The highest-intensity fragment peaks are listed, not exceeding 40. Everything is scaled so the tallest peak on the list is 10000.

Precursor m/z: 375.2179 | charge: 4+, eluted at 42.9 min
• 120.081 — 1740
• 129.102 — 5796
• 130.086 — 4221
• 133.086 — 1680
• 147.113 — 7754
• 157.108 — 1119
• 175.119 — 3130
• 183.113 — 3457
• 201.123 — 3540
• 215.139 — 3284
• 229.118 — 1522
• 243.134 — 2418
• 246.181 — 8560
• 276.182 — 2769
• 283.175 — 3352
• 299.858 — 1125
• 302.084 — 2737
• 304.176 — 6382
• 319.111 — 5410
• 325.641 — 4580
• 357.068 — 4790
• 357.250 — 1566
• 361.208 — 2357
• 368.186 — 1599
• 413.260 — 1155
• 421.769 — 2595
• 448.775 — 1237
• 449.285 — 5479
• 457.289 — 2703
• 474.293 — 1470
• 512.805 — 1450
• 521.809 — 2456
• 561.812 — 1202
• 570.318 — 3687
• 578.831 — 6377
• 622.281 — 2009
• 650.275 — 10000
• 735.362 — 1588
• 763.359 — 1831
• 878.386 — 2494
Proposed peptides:
* LEVNEAELLRRR, probability 99%
Formula: C63H112N22O20; Monoisotopic mass: 1496.8423 Da; Share of listed intensity explained: 25%; Bonds covered: 7 of 11; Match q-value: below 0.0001; Source protein: Caveolae-associated protein 1 (Cavin1, O54724); Location: 140-151; Observed mass: 1496.842 Da
Ions assigned: y1 (175.12) | y5++ (357.25) | y6++ (421.77) | y7++ (457.29) | y8++ (521.81) | y9++ (578.83) | b2 (243.13) | y1-H2O (157.11) | y6-NH3++ (413.26) | y7-NH3++ (448.78) | y8-H2O++ (512.81) | y9-NH3++ (570.32) | a2 (215.14)

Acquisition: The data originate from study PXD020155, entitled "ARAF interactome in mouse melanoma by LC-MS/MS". Species sampled: Mus musculus. Sample conditions: strain: NRAS-mutated mouse melanoma cells; material: cultured melanoma cells; medium: HAM F-12 with 10% fetal bovine serum; extract: anti-ARAF immunoprecipitation, on-bead tryptic digest. Protein digestion was performed with trypsin. Tandem mass spectra were obtained on Q Exactive HF-X by means of HCD fragmentation.